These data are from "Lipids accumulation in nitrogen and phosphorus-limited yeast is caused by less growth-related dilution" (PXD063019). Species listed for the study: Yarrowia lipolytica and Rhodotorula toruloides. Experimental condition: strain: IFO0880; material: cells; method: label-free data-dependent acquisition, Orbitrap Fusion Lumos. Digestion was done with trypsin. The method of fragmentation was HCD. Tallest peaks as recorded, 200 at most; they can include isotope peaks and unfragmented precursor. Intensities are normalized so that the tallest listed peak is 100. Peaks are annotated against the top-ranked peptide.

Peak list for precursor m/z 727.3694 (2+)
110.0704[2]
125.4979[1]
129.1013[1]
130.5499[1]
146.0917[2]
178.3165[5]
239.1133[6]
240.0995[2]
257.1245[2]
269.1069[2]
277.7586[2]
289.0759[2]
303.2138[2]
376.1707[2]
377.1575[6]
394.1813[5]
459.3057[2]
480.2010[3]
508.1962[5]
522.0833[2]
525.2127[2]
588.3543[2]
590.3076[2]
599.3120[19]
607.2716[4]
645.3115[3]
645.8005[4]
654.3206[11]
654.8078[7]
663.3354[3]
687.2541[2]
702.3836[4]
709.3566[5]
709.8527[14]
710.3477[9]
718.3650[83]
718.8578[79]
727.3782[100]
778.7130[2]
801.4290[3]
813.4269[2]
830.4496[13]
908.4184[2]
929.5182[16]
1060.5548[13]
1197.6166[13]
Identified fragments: Imm-H 110.0704 | y1-H2O+ 129.1013 | b2-H2O+ 239.1133 | b2-NH3+ 240.0995 | b2+ 257.1245 | internal HM 269.1069 | y2+ 303.2138 | b3-H2O+ 376.1707 | b3-NH3+ 377.1575 | b3+ 394.1813 | y4+ 459.3057 | b4-NH3+ 508.1962 | y5+ 588.3543 | y10-H2O++ 590.3076 | y10++ 599.3120 | b5-NH3+ 607.2716 | b11-H2O++ 645.3115 | b11-NH3++ 645.8005 | b11++ 654.3206 | y11++ 663.3354 | y6+ 702.3836 | precursor-H2O++ 718.3650 | precursor-NH3++ 718.8578 | y7-NH3+ 813.4269 | y7+ 830.4496 | y8+ 929.5182 | y9+ 1060.5548 | y10+ 1197.6166
Rank 1: QQHMVQNEGVRK
Confidence in the match: 0.99
Modified residues: none; Formula: C59H100N22O19S; Calculated monoisotopic mass: 1452.7256 Da; Precursor mass error: -0.9 ppm; Bond coverage: 10 of 11; Source protein: BY PROTMAP: gi|472583649|gb|EMS21273.1| stress-induced-phosphoprotein 1 [Rhodosporidium toruloides NP11] gi|647403308|emb|CDR49450.1| RHTO0S26e02036g1_1 [Rhodosporidium toruloides] (FGENESH: predicted gene_4.209, A0A0K3CDB1); Residues: 308-319; Organism: Rhodotorula toruloides; Precursor neutral mass: 1452.724 Da; Specificity: one end was not made by the enzyme